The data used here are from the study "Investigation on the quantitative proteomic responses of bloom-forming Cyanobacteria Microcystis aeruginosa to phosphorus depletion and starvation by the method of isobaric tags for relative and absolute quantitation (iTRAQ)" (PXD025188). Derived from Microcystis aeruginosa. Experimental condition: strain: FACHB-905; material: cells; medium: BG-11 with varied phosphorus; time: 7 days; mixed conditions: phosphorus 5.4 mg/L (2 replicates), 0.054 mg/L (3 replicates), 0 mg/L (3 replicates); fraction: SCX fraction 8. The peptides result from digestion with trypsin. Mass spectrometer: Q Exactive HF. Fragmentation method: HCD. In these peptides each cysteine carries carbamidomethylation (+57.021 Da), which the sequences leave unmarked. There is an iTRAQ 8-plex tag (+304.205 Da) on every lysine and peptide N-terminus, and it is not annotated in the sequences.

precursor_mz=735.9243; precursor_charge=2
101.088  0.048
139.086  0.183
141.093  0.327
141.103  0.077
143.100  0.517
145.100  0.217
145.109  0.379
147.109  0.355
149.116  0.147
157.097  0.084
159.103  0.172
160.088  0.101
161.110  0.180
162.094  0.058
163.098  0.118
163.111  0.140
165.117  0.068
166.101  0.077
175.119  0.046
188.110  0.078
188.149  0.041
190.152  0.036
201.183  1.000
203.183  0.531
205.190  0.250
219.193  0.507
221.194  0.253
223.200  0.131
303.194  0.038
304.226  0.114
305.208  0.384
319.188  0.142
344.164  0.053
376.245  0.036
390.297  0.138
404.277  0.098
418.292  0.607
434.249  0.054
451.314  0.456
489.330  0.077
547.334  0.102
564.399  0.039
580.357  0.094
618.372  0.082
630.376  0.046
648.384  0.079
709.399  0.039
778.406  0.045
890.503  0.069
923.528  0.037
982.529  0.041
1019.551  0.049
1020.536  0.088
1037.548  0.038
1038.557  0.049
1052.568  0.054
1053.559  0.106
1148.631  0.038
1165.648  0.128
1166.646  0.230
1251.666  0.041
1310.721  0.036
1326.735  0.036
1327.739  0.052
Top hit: IAECLEK 95%
Chemical formula: C50[13C]14H111N15[15N]2O19S; Precursor mass error: -2.2 ppm; Share of listed intensity explained: 21%; Bonds covered: 6 of 6; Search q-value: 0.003; Protein: GUN4-like domain-containing protein (MAE_13520, B0JTY6); Stretches of unproven order: none
Peak labels: cleaved tag 305.208, a_1 390.297, b_1 418.292, y_1 451.314, b_2 489.330, y_2 580.357, b_3 618.372, b_4 778.406, y_5 982.529, b_6 1020.536, y_6 1053.559